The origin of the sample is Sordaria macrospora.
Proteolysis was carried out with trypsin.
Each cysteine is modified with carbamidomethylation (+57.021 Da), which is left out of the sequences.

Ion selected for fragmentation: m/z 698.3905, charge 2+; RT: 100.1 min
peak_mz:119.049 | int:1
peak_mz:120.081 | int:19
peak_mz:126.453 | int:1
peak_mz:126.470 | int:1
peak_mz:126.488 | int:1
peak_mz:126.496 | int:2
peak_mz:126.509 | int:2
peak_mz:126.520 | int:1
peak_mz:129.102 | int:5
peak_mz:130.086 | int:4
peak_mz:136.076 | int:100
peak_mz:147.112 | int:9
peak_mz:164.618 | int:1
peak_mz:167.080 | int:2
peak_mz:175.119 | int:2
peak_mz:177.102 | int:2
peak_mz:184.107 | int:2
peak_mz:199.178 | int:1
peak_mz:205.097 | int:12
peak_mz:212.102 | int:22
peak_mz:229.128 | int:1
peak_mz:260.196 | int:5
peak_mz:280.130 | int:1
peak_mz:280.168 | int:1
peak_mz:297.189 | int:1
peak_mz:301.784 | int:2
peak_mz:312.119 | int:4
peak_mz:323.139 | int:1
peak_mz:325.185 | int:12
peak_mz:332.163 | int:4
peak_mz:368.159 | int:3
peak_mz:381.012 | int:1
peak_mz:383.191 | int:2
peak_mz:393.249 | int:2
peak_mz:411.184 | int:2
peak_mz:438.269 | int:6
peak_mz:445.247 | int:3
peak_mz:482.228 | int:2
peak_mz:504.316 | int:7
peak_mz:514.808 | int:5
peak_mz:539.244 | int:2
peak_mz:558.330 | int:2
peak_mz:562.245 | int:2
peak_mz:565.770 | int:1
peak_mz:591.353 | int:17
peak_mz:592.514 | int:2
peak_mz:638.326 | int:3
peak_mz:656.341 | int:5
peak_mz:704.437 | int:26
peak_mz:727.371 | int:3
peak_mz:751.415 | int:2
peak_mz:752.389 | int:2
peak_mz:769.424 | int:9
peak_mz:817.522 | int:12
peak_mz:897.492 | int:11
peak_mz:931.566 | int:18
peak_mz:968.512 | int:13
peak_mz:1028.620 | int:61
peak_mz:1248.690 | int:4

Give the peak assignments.
y1 = 147.112, y2 = 260.196, y4 = 504.316, y5 = 591.353, y6 = 704.437, y7 = 817.522, y8 = 931.566, y9 = 1028.620, y9 2+ = 514.808, y11 = 1248.690, b2 = 205.097, b3 = 368.159, y1-H2O = 129.102, y1-NH3 = 130.086, a2 = 177.102, PN-CO internal = 184.107, PN internal = 212.102, PNI internal = 325.185, LSM internal = 332.163, PNIL internal = 438.269, ILSM internal = 445.247, PNILSM internal = 656.341, imm(F) = 120.081, imm(Y) = 136.076

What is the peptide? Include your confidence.
- FGYPNILSMLIK - 99%

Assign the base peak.
The annotation at m/z 136.076 is imm(Y), which stands for the immonium ion of tyrosine.